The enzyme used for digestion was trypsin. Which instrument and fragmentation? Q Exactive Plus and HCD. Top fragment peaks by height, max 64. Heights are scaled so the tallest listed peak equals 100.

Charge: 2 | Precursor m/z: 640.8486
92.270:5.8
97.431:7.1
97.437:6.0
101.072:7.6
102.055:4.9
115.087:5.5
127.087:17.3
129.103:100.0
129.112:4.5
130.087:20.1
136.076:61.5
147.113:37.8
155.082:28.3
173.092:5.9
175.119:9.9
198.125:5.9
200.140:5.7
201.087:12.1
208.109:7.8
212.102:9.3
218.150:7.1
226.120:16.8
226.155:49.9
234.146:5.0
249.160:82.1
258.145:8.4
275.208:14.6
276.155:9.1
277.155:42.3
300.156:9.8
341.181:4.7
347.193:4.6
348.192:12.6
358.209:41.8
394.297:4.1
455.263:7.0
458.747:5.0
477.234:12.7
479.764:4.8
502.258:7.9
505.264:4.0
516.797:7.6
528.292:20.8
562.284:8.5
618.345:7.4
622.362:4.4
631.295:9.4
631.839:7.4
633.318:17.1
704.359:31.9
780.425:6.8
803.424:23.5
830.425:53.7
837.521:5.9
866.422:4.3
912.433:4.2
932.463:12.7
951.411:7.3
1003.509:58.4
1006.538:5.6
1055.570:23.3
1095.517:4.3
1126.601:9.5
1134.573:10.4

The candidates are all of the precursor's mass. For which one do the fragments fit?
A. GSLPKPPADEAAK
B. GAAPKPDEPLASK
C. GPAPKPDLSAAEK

Choice C (GPAPKPDLSAAEK).

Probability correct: 99%
Annotation: 129.103 (y1-18); 830.425 (y8); 147.113 (y1); 155.082 (b2); 1055.570 (y10); 528.292 (y10^2+); 130.087 (y1-17); 127.087 (a2); 226.120 (b3); 1134.573 (b12); 1126.601 (y11); 276.155 (y2); 258.145 (y2-18); 208.109 (b3-18); 618.345 (y6); 631.839 (precursor-18^2+); 198.125 (a3); 458.747 (b10-18^2+); 102.055 (imm E); 479.764 (y9^2+); 341.181 (int(KPD)); 347.193 (y3); 505.264 (y5)
Probably co-isolated: YLAEVAAGDDKK [z=2] - 275.208 (y2); 277.155 (b2); 348.192 (b3); 477.234 (b4); 562.284 (y5); 633.318 (y6); 704.359 (y7); 803.424 (y8); 932.463 (y9); 1003.509 (y10)